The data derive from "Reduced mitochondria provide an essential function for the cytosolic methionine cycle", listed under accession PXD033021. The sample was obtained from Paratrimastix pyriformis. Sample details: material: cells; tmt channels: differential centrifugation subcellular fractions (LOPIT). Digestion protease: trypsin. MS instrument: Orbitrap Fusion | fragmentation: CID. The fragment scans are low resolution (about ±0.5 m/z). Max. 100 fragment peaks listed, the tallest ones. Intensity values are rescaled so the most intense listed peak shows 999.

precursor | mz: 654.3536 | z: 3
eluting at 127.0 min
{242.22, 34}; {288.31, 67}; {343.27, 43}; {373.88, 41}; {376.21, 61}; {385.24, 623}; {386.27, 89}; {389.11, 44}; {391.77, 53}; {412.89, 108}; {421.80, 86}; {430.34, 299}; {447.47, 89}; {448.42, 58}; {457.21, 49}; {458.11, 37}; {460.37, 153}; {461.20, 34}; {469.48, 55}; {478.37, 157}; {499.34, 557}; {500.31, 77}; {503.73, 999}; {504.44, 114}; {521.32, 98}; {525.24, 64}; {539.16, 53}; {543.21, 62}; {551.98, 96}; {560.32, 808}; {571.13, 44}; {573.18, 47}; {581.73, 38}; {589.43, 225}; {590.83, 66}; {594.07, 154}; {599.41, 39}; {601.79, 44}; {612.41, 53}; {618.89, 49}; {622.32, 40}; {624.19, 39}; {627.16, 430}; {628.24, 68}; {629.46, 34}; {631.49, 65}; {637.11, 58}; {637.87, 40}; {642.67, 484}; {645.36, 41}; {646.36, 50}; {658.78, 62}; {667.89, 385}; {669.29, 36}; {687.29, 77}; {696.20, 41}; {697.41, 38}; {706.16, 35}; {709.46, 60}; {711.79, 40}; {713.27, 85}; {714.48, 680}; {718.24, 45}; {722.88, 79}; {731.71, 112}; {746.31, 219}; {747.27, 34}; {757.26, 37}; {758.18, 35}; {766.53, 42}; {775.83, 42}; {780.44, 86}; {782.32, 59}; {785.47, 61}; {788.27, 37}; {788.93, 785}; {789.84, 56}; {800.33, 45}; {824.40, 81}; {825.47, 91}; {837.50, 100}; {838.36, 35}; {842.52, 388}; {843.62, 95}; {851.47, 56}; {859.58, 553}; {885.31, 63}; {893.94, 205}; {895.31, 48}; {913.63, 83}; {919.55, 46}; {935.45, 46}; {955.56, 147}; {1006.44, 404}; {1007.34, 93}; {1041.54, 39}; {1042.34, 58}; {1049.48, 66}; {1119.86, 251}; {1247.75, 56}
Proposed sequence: (tmt)-C(cam)VAADLFLQSQNPLR
Est. probability: 99%
PTMs: a TMT 6/10/11-plex tag on the N-terminus and carbamidomethylation on C1
Elemental formula: C83[13C]4H142N23[15N]O25S
Theoretical neutral mass: 1960.0403 Da
Precursor mass error: -0.7 ppm
Matched intensity: 67%
Bonds covered: 11 of 14
Source protein: Kinesin-associated protein 3 (PAPYR_283, A0ABQ8UZ41)
Residues: 302-316
Species: Paratrimastix pyriformis
Measured neutral mass: 1960.039 Da
Stretches of unproven order: C1-A4
Fragment annotation: {"288.31": "y2", "385.24": "y3", "386.27": "y3 M+1", "412.89": "y7-H2O++", "421.80": "y7++", "430.34": "b6++", "478.37": "y8++", "499.34": "y4", "500.31": "y4 M+1", "503.73": "b7++", "551.98": "y9++", "560.32": "b3 or b8++", "627.16": "y5", "628.24": "y5 M+1", "631.49": "b4", "667.89": "b10++", "714.48": "y6", "731.71": "b11++", "746.31": "b5", "747.27": "b5 M+1", "788.93": "b12++", "825.47": "y7-NH3", "837.50": "b13++", "842.52": "y7", "843.62": "y7 M+1", "859.58": "b6", "893.94": "b14++", "955.56": "y8", "1006.44": "b7", "1007.34": "b7 M+1", "1119.86": "b8", "1247.75": "b9"}